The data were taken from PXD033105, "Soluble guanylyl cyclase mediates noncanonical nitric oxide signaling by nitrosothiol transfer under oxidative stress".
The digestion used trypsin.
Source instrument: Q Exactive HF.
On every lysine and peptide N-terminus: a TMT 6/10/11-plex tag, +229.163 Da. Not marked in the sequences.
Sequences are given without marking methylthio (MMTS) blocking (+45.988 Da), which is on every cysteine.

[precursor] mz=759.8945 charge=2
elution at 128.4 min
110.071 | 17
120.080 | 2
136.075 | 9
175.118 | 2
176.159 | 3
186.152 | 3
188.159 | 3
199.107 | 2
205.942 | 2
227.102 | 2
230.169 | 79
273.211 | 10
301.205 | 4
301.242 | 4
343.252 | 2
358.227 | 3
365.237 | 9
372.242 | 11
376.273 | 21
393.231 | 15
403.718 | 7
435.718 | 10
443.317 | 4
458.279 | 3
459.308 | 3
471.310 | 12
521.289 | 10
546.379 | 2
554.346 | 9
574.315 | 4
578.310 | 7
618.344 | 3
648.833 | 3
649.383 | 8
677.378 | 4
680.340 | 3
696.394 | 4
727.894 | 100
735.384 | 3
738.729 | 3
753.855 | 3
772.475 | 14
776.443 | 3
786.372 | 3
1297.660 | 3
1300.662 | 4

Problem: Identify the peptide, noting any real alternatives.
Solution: YQGVVCAM(ox)K (0.99)

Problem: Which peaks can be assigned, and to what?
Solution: y1 at 376.27; b1 at 393.23; b2 at 521.29; b3 at 578.31; b4 at 677.38; b5 at 776.44; y2-64 at 459.31; a1 at 365.24; a4 at 649.38; precursor-64^2+ at 727.89; Imm-Y at 136.08; whole tag at 230.17